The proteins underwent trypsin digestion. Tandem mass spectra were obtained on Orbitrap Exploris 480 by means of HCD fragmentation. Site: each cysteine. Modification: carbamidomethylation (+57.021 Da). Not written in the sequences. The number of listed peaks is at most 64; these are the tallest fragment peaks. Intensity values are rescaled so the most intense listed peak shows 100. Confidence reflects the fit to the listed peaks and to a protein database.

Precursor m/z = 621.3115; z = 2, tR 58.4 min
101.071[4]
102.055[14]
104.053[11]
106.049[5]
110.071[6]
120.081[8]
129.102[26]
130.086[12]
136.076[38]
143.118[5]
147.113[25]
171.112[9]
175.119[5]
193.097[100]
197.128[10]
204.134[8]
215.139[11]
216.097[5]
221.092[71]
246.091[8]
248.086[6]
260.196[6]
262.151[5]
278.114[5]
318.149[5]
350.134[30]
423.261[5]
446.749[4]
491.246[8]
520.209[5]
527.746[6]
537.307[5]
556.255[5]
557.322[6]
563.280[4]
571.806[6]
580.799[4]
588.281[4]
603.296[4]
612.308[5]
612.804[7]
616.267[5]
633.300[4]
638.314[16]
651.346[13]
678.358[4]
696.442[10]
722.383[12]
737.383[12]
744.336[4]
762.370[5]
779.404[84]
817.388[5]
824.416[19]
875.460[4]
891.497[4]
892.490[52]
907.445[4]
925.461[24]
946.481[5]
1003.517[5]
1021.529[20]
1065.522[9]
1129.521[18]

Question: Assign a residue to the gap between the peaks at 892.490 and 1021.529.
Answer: The spacing of 129.039 matches glutamate (E), whose residue mass is 129.043.

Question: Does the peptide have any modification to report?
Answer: No, none to report.

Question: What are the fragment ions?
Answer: 147.113 = y1 +K | 260.196 = y2 +I | 423.261 = y3 +Y | 537.307 = y4 +N | 651.346 = y5 +N | 722.383 = y6 +A | 779.404 = y7 +G | 892.490 = y8 +L | 446.749 = y8(2+) | 1021.529 = y9 +E | 221.092 = b2 +GY | 350.134 = b3 +E | 129.102 = y1-H2O | 130.086 = y1-NH3 | 875.460 = y8-NH3 | 1003.517 = y9-H2O | 193.097 = a2 | 612.308 = prec-H2O(2+) | 612.804 = prec-NH3(2+) | 278.114 = internal NY | 102.055 = immonium E | 136.076 = immonium Y

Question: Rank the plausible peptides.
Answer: GYELGANNYIK (high, 99%)
Another precursor seems to contribute: IGM(ox)TSVFSAEGK (2+, m/z 621.81): 171.112 = b2 | 204.134 = y2 | 318.149 = b3 | 491.246 = y5 | 638.314 = y6 | 737.383 = y7 | 824.416 = y8 | 925.461 = y9 | 1129.521 = y11